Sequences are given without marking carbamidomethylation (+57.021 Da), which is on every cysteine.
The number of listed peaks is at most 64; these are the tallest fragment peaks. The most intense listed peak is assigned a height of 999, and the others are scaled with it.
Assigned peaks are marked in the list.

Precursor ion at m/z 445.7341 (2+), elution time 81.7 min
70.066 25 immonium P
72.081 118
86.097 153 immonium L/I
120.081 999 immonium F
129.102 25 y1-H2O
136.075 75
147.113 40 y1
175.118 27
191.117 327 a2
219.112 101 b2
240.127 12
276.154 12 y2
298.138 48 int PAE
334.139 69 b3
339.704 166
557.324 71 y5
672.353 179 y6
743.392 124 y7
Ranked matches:
* FADLPAEK (confidence 99%)
PTMs: none
Molecular formula: C41H63N9O13
Error: -1.0 ppm
Species: Pseudomonas putida
Order not fixed by the main ion series: L4-A6

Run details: The origin of the sample is Pseudomonas putida KT2440. Conditions of this sample: strain: PaW85 (KT2440 isogenic); material: whole cells; genotype: rluA deletion; medium: M9 glucose + casamino acids; time: mid-log phase. Proteins were digested with trypsin. Data were collected on LTQ Orbitrap XL.